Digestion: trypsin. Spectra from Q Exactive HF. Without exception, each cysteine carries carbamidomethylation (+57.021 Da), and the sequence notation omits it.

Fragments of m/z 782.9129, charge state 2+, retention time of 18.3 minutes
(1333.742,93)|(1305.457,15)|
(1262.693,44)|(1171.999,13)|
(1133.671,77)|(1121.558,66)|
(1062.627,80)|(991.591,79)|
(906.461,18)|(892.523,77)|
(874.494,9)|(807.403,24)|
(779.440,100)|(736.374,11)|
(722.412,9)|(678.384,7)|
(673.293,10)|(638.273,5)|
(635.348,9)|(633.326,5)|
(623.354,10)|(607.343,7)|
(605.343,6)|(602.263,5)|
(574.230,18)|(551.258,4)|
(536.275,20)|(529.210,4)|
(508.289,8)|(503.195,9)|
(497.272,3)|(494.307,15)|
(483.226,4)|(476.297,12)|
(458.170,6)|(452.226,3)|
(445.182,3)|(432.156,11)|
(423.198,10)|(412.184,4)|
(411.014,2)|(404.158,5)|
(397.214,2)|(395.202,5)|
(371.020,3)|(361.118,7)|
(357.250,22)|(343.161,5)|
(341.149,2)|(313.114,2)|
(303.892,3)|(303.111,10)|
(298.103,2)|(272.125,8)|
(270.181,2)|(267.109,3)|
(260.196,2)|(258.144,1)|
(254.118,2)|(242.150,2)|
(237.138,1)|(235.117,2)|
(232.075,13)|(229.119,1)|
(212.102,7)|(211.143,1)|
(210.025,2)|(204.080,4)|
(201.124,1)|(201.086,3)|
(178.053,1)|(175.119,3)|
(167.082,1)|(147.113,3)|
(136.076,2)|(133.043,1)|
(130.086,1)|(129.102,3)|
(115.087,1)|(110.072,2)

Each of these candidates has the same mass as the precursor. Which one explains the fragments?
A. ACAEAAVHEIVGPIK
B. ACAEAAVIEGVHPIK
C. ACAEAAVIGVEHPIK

Candidate C. Tally of matched b and y ions: 15 for A, 17 for B and 19 for C.

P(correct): 99%
Identified fragments:
779.440	y7
1333.742	y13
1062.627	y10
991.591	y9
892.523	y8
1133.671	y11
1262.693	y12
357.250	y3
574.230	b6
494.307	y4
232.075	b2
476.297	y4-H2O
432.156	b4
303.111	b3
423.198	int(GVEH)
623.354	y5
673.293	b7
503.195	b5
722.412	y6
272.125	int(AEA)
361.118	int(CAE)
605.343	y5-H2O
343.161	int(AEAA)
404.158	a4
204.080	a2
201.086	int(AE)
129.102	y1-H2O
147.113	y1
267.109	int(EH)
110.072	H immonium
242.150	int(AAV)
235.117	int(HP)
260.196	y2
270.181	int(VIG)
201.124	int(VE-CO)
211.143	int(PI)
229.119	int(VE)
130.086	y1-NH3
133.043	C(cam) immonium